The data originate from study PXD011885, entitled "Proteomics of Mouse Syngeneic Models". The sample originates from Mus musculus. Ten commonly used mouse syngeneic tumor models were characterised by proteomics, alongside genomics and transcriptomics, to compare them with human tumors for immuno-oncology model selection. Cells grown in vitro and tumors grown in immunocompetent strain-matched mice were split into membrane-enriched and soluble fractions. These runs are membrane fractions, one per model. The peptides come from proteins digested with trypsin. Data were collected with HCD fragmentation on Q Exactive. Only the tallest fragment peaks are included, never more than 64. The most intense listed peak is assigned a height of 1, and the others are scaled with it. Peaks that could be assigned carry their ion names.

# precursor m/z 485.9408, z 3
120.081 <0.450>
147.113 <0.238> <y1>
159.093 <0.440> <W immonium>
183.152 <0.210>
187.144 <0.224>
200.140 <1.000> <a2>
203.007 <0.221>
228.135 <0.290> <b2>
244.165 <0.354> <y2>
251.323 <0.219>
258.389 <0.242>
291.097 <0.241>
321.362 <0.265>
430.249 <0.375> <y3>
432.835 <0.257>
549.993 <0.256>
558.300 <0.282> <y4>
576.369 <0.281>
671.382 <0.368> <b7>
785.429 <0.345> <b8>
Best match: NLGTATLNIQWPK, 0.99
Modified residues: none; Theoretical neutral mass: 1454.7882 Da; Precursor mass error: +8.5 ppm; Intensity explained: 56%; Bond coverage: 7 of 12; Neutral mass: 1454.801 Da; Order not fixed by the main ion series: N1-L2, G3-L7